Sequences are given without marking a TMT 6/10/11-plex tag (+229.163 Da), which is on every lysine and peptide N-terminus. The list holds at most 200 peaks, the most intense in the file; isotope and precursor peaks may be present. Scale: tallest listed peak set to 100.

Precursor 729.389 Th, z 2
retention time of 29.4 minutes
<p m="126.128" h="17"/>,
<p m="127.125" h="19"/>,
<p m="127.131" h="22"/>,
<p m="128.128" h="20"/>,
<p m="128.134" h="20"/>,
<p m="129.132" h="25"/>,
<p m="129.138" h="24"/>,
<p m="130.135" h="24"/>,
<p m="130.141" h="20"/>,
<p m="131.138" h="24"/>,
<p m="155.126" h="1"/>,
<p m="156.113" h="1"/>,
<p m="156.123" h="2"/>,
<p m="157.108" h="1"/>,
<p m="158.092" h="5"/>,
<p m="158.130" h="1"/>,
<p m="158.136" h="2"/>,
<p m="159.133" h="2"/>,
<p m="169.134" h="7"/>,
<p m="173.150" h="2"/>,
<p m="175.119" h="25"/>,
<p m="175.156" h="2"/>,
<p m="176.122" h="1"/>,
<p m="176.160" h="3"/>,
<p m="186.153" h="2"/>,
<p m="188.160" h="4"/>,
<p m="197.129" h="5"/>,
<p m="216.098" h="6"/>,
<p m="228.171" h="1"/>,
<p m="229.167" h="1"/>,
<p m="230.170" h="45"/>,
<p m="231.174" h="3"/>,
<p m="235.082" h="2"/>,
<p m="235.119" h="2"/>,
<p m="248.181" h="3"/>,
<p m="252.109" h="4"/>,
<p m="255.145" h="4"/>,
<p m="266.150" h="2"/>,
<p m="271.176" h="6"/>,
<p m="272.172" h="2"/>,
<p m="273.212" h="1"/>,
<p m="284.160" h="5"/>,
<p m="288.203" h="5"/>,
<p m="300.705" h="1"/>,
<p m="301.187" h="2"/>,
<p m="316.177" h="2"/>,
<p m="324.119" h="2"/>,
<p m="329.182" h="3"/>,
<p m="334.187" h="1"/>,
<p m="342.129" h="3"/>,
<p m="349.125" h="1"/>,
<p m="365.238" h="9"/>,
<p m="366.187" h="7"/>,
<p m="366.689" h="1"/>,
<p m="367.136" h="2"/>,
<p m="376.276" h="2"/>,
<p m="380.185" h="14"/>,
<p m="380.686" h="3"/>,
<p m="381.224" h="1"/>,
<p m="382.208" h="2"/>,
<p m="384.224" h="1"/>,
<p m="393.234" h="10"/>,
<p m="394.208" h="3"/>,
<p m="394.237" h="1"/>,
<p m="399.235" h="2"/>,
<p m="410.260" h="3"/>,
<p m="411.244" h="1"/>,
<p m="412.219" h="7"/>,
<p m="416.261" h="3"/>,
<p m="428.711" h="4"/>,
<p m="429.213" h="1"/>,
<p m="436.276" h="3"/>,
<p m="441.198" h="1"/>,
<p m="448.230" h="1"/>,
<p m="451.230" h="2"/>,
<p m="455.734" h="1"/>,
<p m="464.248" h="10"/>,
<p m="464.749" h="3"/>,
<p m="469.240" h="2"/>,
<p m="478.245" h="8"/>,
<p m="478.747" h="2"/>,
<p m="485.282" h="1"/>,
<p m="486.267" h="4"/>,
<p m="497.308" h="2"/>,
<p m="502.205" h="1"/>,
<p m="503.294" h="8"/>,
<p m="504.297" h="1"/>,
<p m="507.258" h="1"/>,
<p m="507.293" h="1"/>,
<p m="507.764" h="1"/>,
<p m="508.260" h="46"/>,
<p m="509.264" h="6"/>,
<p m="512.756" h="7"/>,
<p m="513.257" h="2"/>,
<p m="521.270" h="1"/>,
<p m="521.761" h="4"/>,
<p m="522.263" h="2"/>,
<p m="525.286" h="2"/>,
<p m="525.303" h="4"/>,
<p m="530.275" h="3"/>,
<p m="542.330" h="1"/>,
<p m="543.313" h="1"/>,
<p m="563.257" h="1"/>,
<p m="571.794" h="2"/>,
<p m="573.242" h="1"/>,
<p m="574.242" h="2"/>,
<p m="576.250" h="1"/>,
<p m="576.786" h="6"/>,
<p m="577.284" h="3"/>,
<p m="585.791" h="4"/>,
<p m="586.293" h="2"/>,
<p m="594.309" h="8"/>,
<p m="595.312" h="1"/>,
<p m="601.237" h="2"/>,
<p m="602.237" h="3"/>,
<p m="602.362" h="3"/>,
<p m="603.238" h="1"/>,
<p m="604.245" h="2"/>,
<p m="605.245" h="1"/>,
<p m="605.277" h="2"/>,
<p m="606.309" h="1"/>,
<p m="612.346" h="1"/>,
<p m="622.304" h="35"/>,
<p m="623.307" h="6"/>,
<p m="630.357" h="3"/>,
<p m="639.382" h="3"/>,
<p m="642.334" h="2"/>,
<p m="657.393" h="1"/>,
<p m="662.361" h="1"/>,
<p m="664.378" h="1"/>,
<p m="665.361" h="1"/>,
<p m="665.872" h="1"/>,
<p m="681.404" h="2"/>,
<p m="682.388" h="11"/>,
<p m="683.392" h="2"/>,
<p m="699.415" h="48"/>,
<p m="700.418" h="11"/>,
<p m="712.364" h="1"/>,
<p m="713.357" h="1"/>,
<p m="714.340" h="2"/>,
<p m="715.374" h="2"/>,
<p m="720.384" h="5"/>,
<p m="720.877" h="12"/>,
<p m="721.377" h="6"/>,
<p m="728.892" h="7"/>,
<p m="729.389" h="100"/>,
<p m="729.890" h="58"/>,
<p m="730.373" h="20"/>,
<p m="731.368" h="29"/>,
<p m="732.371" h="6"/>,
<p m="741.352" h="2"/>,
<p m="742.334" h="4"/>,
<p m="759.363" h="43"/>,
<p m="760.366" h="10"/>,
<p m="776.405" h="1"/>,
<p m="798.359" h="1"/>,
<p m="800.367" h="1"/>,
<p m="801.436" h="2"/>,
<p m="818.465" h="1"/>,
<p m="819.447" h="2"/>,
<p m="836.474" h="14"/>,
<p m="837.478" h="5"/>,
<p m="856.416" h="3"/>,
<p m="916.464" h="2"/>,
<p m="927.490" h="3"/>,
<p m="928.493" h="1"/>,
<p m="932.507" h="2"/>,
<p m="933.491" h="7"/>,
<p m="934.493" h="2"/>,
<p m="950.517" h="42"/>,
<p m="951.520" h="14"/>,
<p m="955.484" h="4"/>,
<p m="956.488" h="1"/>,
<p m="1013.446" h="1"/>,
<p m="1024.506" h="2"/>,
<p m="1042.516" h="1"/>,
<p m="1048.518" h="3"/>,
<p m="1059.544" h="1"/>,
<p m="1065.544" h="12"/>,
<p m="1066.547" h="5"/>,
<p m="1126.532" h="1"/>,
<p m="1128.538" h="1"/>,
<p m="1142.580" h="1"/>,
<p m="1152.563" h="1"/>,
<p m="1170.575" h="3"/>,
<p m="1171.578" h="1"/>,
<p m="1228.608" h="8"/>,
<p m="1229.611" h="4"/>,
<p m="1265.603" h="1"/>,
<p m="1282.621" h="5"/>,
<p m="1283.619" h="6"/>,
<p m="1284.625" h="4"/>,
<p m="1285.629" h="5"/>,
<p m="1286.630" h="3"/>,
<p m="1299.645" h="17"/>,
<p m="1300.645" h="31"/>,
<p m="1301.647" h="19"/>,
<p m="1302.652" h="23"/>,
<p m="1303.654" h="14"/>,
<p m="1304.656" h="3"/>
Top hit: YDNHPVSQLR [99%]
Elemental formula: C61[13C]4H101N18[15N]O19
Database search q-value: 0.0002
Protein: LD03592p (Snap29, Q9W1I8)
Protein's organism: Drosophila melanogaster
Observed mass: 1456.763 Da
What each peak is:
m/z 126.128: reporter
m/z 127.125: reporter
m/z 127.131: reporter
m/z 128.128: reporter
m/z 128.134: reporter
m/z 129.132: reporter
m/z 129.138: reporter
m/z 130.135: reporter
m/z 130.141: reporter
m/z 131.138: reporter
m/z 157.108: y1-H2O
m/z 158.092: y1-NH3
m/z 169.134: int. PV-CO
m/z 175.119: y1
m/z 176.122: y1 M+1
m/z 197.129: int. PV
m/z 216.098: int. SQ
m/z 230.170: cleaved tag
m/z 231.174: cleaved tag M+1
m/z 235.119: int. HP
m/z 252.109: int. NH
m/z 266.150: int. PVS-H2O
m/z 271.176: y2-NH3
m/z 284.160: int. PVS
m/z 288.203: y2
m/z 329.182: int. SQL
m/z 334.187: int. HPV
m/z 365.238: a1
m/z 367.136: int. DNH
m/z 393.234: b1
m/z 394.237: b1 M+1
m/z 399.235: y3-NH3
m/z 412.219: int. PVSQ
m/z 416.261: y3
m/z 428.711: b5++
m/z 429.213: b5++ M+1
m/z 448.230: int. NHPV
m/z 469.240: b6-H2O++
m/z 478.245: b6++
m/z 478.747: b6++ M+1
m/z 485.282: y4-H2O
m/z 486.267: y4-NH3
m/z 503.294: y4
m/z 504.297: y4 M+1
m/z 508.260: b2
m/z 509.264: b2 M+1
m/z 512.756: b7-H2O++
m/z 513.257: b7-H2O++ M+1
m/z 521.761: b7++
m/z 522.263: b7++ M+1
m/z 525.303: int. PVSQL
m/z 576.786: b8-H2O++
m/z 577.284: b8-H2O++ M+1
m/z 585.791: b8++
m/z 586.293: b8++ M+1
m/z 594.309: a3
m/z 595.312: a3 M+1
m/z 602.362: y5
m/z 605.277: b3-NH3
m/z 622.304: b3
m/z 623.307: b3 M+1
m/z 642.334: b9++
m/z 681.404: y6-H2O
m/z 682.388: y6-NH3
m/z 683.392: y6-NH3 M+1
m/z 699.415: y6
m/z 700.418: y6 M+1
m/z 720.384: parent-H2O++
m/z 720.877: parent-NH3++
m/z 721.377: parent-NH3++ M+1
m/z 729.389: parent++
m/z 729.890: parent++ M+1
m/z 731.368: a4
m/z 732.371: a4 M+1
m/z 741.352: b4-H2O
m/z 742.334: b4-NH3
m/z 759.363: b4
m/z 760.366: b4 M+1
m/z 818.465: y7-H2O
m/z 819.447: y7-NH3
m/z 836.474: y7
m/z 837.478: y7 M+1
m/z 856.416: b5
m/z 927.490: a6
m/z 928.493: a6 M+1
m/z 932.507: y8-H2O
m/z 933.491: y8-NH3
m/z 934.493: y8-NH3 M+1
m/z 950.517: y8
m/z 951.520: y8 M+1
m/z 955.484: b6
m/z 956.488: b6 M+1
m/z 1024.506: b7-H2O
m/z 1042.516: b7
m/z 1048.518: y9-NH3
m/z 1065.544: y9
m/z 1066.547: y9 M+1
m/z 1142.580: a8
m/z 1152.563: b8-H2O
m/z 1170.575: b8
m/z 1171.578: b8 M+1

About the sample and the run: Source organism: Drosophila melanogaster. The sample: run type: fraction series; strain: w1118; material: thorax (skeletal muscle), male; mixed conditions: age 1 week and 8 weeks; fraction: 11. enzyme=trypsin. Mass spectrometer Orbitrap Fusion, fragmentation HCD.